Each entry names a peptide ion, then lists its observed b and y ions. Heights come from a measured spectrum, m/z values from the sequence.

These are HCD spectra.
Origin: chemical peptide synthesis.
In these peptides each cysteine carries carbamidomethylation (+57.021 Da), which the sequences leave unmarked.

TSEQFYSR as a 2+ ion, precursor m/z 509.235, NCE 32
    mass_to_charge = 175.119 | I = 38 | id = y1
    mass_to_charge = 189.087 | I = 38 | id = b2
    mass_to_charge = 262.151 | I = 32 | id = y2
    mass_to_charge = 318.130 | I = 3 | id = b3
    mass_to_charge = 425.214 | I = 49 | id = y3
    mass_to_charge = 572.283 | I = 100 | id = y4
    mass_to_charge = 700.341 | I = 85 | id = y5
    mass_to_charge = 829.384 | I = 87 | id = y6
    mass_to_charge = 916.416 | I = 31 | id = y7

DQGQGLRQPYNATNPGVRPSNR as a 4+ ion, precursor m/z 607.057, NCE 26
    mass_to_charge = 175.119 | I = 1 | id = y1
    mass_to_charge = 244.093 | I = 30 | id = b2
    mass_to_charge = 301.114 | I = 6 | id = b3
    mass_to_charge = 429.173 | I = 2 | id = b4
    mass_to_charge = 441.749 | I = 2 | id = y8^2+
    mass_to_charge = 442.223 | I = 4 | id = b8^2+
    mass_to_charge = 490.749 | I = 1 | id = b9^2+
    mass_to_charge = 498.770 | I = 2 | id = y9^2+
    mass_to_charge = 514.931 | I = 8 | id = y14^3+
    mass_to_charge = 549.294 | I = 8 | id = y10^2+
    mass_to_charge = 572.281 | I = 2 | id = b10^2+
    mass_to_charge = 584.813 | I = 12 | id = y11^2+
    mass_to_charge = 609.650 | I = 13 | id = y16^3+
    mass_to_charge = 641.834 | I = 35 | id = y12^2+
    mass_to_charge = 647.345 | I = 7 | id = y17^3+
    mass_to_charge = 666.352 | I = 51 | id = y18^3+
    mass_to_charge = 709.039 | I = 14 | id = y19^3+
    mass_to_charge = 723.366 | I = 7 | id = y13^2+
    mass_to_charge = 728.046 | I = 100 | id = y20^3+
    mass_to_charge = 755.379 | I = 2 | id = b7
    mass_to_charge = 771.892 | I = 8 | id = y14^2+
    mass_to_charge = 883.438 | I = 4 | id = b8

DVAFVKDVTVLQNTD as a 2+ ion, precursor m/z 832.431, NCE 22
    mass_to_charge = 215.103 | I = 10 | id = b2
    mass_to_charge = 235.092 | I = 18 | id = y2
    mass_to_charge = 286.140 | I = 17 | id = b3
    mass_to_charge = 349.135 | I = 45 | id = y3
    mass_to_charge = 433.208 | I = 20 | id = b4
    mass_to_charge = 477.194 | I = 46 | id = y4
    mass_to_charge = 532.277 | I = 18 | id = b5
    mass_to_charge = 537.795 | I = 5 | id = b10^2+
    mass_to_charge = 590.278 | I = 100 | id = y5
    mass_to_charge = 594.337 | I = 13 | id = b11^2+
    mass_to_charge = 658.366 | I = 9 | id = b12^2+
    mass_to_charge = 660.372 | I = 4 | id = b6
    mass_to_charge = 689.346 | I = 12 | id = y6
    mass_to_charge = 689.864 | I = 5 | id = y12^2+
    mass_to_charge = 715.388 | I = 21 | id = b13^2+
    mass_to_charge = 725.383 | I = 2 | id = y13^2+
    mass_to_charge = 765.912 | I = 83 | id = b14^2+
    mass_to_charge = 775.398 | I = 4 | id = b7
    mass_to_charge = 790.394 | I = 18 | id = y7
    mass_to_charge = 874.467 | I = 31 | id = b8
    mass_to_charge = 975.515 | I = 17 | id = b9
    mass_to_charge = 1004.490 | I = 2 | id = y9
    mass_to_charge = 1074.583 | I = 82 | id = b10
    mass_to_charge = 1132.584 | I = 10 | id = y10
    mass_to_charge = 1187.667 | I = 41 | id = b11
    mass_to_charge = 1231.653 | I = 7 | id = y11
    mass_to_charge = 1315.726 | I = 30 | id = b12
    mass_to_charge = 1378.721 | I = 3 | id = y12
    mass_to_charge = 1429.769 | I = 6 | id = b13

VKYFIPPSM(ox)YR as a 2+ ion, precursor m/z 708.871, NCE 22
    mass_to_charge = 228.171 | I = 14 | id = b2
    mass_to_charge = 391.234 | I = 6 | id = b3
    mass_to_charge = 538.302 | I = 5 | id = b4
    mass_to_charge = 651.386 | I = 48 | id = b5
    mass_to_charge = 659.337 | I = 4 | id = y10^2+
    mass_to_charge = 669.302 | I = 3 | id = y5
    mass_to_charge = 748.439 | I = 2 | id = b6
    mass_to_charge = 766.355 | I = 100 | id = y6
    mass_to_charge = 879.439 | I = 9 | id = y7
    mass_to_charge = 1026.508 | I = 9 | id = y8
    mass_to_charge = 1189.571 | I = 17 | id = y9

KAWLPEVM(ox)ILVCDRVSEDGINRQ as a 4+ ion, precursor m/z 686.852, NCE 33
    mass_to_charge = 147.076 | I = 32 | id = y1
    mass_to_charge = 200.139 | I = 2 | id = b2
    mass_to_charge = 303.178 | I = 2 | id = y2
    mass_to_charge = 363.203 | I = 2 | id = b6^2+
    mass_to_charge = 386.219 | I = 4 | id = b3
    mass_to_charge = 412.737 | I = 4 | id = b7^2+
    mass_to_charge = 417.220 | I = 9 | id = y3
    mass_to_charge = 486.255 | I = 19 | id = b8^2+
    mass_to_charge = 499.303 | I = 29 | id = b4
    mass_to_charge = 542.797 | I = 6 | id = b9^2+
    mass_to_charge = 587.326 | I = 32 | id = y5
    mass_to_charge = 596.355 | I = 2 | id = b5
    mass_to_charge = 599.339 | I = 5 | id = b10^2+
    mass_to_charge = 644.816 | I = 8 | id = y11^2+
    mass_to_charge = 681.685 | I = 7 | id = b17^3+
    mass_to_charge = 702.353 | I = 10 | id = y6
    mass_to_charge = 724.831 | I = 55 | id = y12^2+
    mass_to_charge = 749.368 | I = 9 | id = y19^3+
    mass_to_charge = 774.365 | I = 100 | id = y13^2+
    mass_to_charge = 824.466 | I = 26 | id = b7
    mass_to_charge = 830.907 | I = 77 | id = y14^2+
    mass_to_charge = 831.396 | I = 77 | id = y7
    mass_to_charge = 887.449 | I = 47 | id = y15^2+
    mass_to_charge = 918.428 | I = 3 | id = y8
    mass_to_charge = 960.967 | I = 9 | id = y16^2+
    mass_to_charge = 971.502 | I = 16 | id = b8
    mass_to_charge = 1010.501 | I = 3 | id = y17^2+
    mass_to_charge = 1084.586 | I = 9 | id = b9

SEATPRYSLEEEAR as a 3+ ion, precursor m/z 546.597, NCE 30
    mass_to_charge = 175.119 | I = 3 | id = y1
    mass_to_charge = 217.082 | I = 24 | id = b2
    mass_to_charge = 246.156 | I = 9 | id = y2
    mass_to_charge = 288.119 | I = 5 | id = b3
    mass_to_charge = 375.199 | I = 3 | id = y3
    mass_to_charge = 389.167 | I = 1 | id = b4
    mass_to_charge = 504.241 | I = 5 | id = y4
    mass_to_charge = 625.312 | I = 32 | id = y10^2+
    mass_to_charge = 633.284 | I = 5 | id = y5
    mass_to_charge = 675.836 | I = 21 | id = y11^2+
    mass_to_charge = 711.355 | I = 100 | id = y12^2+
    mass_to_charge = 746.368 | I = 2 | id = y6
    mass_to_charge = 775.876 | I = 5 | id = y13^2+
    mass_to_charge = 833.400 | I = 2 | id = y7
    mass_to_charge = 996.463 | I = 1 | id = y8

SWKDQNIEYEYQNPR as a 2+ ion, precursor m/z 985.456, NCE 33
    mass_to_charge = 175.119 | I = 5 | id = y1
    mass_to_charge = 272.172 | I = 36 | id = y2
    mass_to_charge = 274.119 | I = 27 | id = b2
    mass_to_charge = 386.215 | I = 19 | id = y3
    mass_to_charge = 514.273 | I = 12 | id = y4
    mass_to_charge = 517.241 | I = 30 | id = b4
    mass_to_charge = 645.299 | I = 10 | id = b5
    mass_to_charge = 677.337 | I = 39 | id = y5
    mass_to_charge = 759.342 | I = 13 | id = b6
    mass_to_charge = 806.379 | I = 33 | id = y6
    mass_to_charge = 848.900 | I = 39 | id = y13^2+
    mass_to_charge = 872.426 | I = 5 | id = b7
    mass_to_charge = 941.940 | I = 4 | id = y14^2+
    mass_to_charge = 969.442 | I = 57 | id = y7
    mass_to_charge = 1098.485 | I = 100 | id = y8
    mass_to_charge = 1211.569 | I = 51 | id = y9
    mass_to_charge = 1325.612 | I = 44 | id = y10
    mass_to_charge = 1453.671 | I = 39 | id = y11
    mass_to_charge = 1568.698 | I = 64 | id = y12
    mass_to_charge = 1696.792 | I = 11 | id = y13

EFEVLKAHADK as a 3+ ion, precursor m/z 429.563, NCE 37
    mass_to_charge = 147.113 | I = 44 | id = y1
    mass_to_charge = 235.622 | I = 8 | id = y4^2+
    mass_to_charge = 262.140 | I = 37 | id = y2
    mass_to_charge = 271.140 | I = 5 | id = y5^2+
    mass_to_charge = 277.118 | I = 24 | id = b2
    mass_to_charge = 333.177 | I = 55 | id = y3
    mass_to_charge = 335.188 | I = 26 | id = y6^2+
    mass_to_charge = 391.730 | I = 28 | id = y7^2+
    mass_to_charge = 406.161 | I = 2 | id = b3
    mass_to_charge = 441.264 | I = 7 | id = y8^2+
    mass_to_charge = 470.236 | I = 55 | id = y4
    mass_to_charge = 505.785 | I = 3 | id = y9^2+
    mass_to_charge = 541.273 | I = 100 | id = y5
    mass_to_charge = 669.368 | I = 61 | id = y6
    mass_to_charge = 782.452 | I = 31 | id = y7
    mass_to_charge = 881.520 | I = 4 | id = y8

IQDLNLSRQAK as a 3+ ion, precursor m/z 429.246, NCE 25
    mass_to_charge = 147.113 | I = 3 | id = y1
    mass_to_charge = 218.150 | I = 1 | id = y2
    mass_to_charge = 242.150 | I = 11 | id = b2
    mass_to_charge = 351.716 | I = 1 | id = y6^2+
    mass_to_charge = 357.177 | I = 3 | id = b3
    mass_to_charge = 408.738 | I = 6 | id = y7^2+
    mass_to_charge = 465.280 | I = 15 | id = y8^2+
    mass_to_charge = 502.310 | I = 1 | id = y4
    mass_to_charge = 522.793 | I = 100 | id = y9^2+
    mass_to_charge = 586.823 | I = 92 | id = y10^2+
    mass_to_charge = 589.342 | I = 6 | id = y5
    mass_to_charge = 702.426 | I = 3 | id = y6
    mass_to_charge = 816.469 | I = 5 | id = y7
    mass_to_charge = 929.553 | I = 2 | id = y8